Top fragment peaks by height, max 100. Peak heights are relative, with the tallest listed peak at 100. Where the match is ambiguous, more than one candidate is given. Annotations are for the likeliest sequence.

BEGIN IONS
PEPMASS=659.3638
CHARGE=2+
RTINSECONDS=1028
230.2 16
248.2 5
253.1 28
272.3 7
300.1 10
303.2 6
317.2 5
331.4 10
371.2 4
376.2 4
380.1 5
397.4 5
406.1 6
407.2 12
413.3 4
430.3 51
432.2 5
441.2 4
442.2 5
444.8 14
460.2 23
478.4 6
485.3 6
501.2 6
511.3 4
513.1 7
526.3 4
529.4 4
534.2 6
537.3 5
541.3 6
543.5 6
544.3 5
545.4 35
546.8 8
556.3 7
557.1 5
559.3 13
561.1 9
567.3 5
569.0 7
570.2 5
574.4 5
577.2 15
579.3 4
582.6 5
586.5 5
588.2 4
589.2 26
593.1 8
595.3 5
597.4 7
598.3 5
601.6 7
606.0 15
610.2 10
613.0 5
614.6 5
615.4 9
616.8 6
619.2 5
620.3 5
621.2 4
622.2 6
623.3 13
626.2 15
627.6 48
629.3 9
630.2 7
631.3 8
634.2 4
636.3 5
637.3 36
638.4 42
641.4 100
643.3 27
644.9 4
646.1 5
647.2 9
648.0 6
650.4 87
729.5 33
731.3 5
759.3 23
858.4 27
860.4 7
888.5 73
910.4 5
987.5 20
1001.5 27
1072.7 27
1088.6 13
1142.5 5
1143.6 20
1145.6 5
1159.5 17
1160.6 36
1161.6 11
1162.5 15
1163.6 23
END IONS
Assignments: 317.2 y3 +AAR, 430.3 y4 +I, 559.3 y5 +E, 729.5 y6 +K(ac), 858.4 y7 +E, 987.5 y8 +E, 331.4 b1 +(tmt)-T, 460.2 b2 +E, 589.2 b3 +E, 759.3 b4 +K(ac), 888.5 b5 +E, 444.8 b5++, 1001.5 b6 +I, 1072.7 b7 +A, 1143.6 b8 +A, 300.1 y3-NH3, 413.3 y4-NH3, 541.3 y5-H2O, 442.2 b2-H2O, 303.2 a1, 432.2 a2, 561.1 a3, 650.4 prec-H2O++
First choice: (tmt)-TEEK(ac)EIAAR
Match probability: 0.99
Chemical formula: C53[13C]4H97N14[15N]O20; Mass error: -0.6 ppm; Matched intensity: 38%; Bonds covered: 8 of 8; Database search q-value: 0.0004; Precursor neutral mass: 1316.713 Da

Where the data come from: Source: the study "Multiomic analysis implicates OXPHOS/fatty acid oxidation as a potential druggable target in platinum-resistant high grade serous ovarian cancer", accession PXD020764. The biological material was derived from Homo sapiens. Experimental condition: material: cells; health: high grade serous ovarian cancer; extract: acetyl-lysine peptide enrichment (acetylome); multiplexed conditions: cell line pairs (platinum-sensitive and resistant), carboplatin 8 h, 24 h or vehicle, plus bridge channel. Peptides were produced with trypsin as the protease. Mass spectrometer Orbitrap Fusion, fragmentation CID. Expect fragment mass errors of up to 0.5 m/z.